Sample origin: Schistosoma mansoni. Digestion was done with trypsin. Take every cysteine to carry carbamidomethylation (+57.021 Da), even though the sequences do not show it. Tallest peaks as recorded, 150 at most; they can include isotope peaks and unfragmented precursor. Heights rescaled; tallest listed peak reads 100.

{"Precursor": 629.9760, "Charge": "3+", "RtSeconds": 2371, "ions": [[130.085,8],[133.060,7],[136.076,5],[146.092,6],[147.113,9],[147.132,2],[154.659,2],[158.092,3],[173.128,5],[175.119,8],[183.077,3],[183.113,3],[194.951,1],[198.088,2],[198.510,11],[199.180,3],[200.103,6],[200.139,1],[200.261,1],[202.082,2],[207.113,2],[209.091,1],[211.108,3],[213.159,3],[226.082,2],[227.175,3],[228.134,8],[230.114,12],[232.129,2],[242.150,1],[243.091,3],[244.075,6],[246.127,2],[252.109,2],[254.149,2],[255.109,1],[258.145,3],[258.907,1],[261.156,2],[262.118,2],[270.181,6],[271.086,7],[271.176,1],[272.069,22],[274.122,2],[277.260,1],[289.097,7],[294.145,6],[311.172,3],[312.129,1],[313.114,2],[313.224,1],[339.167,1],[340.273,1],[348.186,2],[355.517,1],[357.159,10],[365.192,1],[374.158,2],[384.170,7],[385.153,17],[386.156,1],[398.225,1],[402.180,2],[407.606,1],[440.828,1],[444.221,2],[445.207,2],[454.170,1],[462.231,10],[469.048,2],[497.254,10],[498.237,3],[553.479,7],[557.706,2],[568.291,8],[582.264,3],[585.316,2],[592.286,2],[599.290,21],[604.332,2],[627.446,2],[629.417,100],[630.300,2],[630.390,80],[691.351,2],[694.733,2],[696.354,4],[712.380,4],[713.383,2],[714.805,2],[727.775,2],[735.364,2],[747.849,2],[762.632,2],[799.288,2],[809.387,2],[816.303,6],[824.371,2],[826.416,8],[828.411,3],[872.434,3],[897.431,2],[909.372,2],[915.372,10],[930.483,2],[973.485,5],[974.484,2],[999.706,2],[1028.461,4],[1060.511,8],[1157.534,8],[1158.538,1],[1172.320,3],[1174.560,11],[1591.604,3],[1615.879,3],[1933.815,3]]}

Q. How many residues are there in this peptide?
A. It has 16 residues.

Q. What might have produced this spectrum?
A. QCILAQNSFNLHNSNK
Confidence in the match: 99%

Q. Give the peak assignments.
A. b2-NH3 272.069 | y5 599.290 | b3-NH3 385.153 | y10 1174.560 | b4-H2O 497.254 | y4 462.231 | y1 147.113 | b5-H2O 568.291 | y10-NH3 1157.534 | y7 826.416 | internal NL 228.134 | y9 1060.511 | y1-NH3 130.085 | b2-H2O 271.086 | b3-H2O 384.170 | b2 289.097 | internal AQ 200.103 | y8 973.485 | b6-H2O 696.354 | y6 712.380 | b4-NH3 498.237 | y5-NH3 582.264 | internal IL-CO 199.180 | internal IL 227.175 | b8-H2O 897.431 | b3 402.180 | internal NS 202.082 | y3 348.186 | internal HN 252.109 | y13-NH3²⁺ 735.364 | internal CI 274.122 | y6 13C 713.383 | y2 261.156 | y4-NH3 445.207 | y7-NH3 809.387 | internal CI-CO 246.127 | internal FN 262.118 | y8 13C 974.484 | y4-H2O 444.221 | internal NLH 365.192 | internal NL-CO 200.139 | y10-NH3 13C 1158.538 | b3-NH3 13C 386.156

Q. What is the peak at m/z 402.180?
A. The peak at m/z 402.180 belongs to b3, i.e. the first 3 residues (QCI), charge 1+.

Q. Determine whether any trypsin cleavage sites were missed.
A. No missed sites.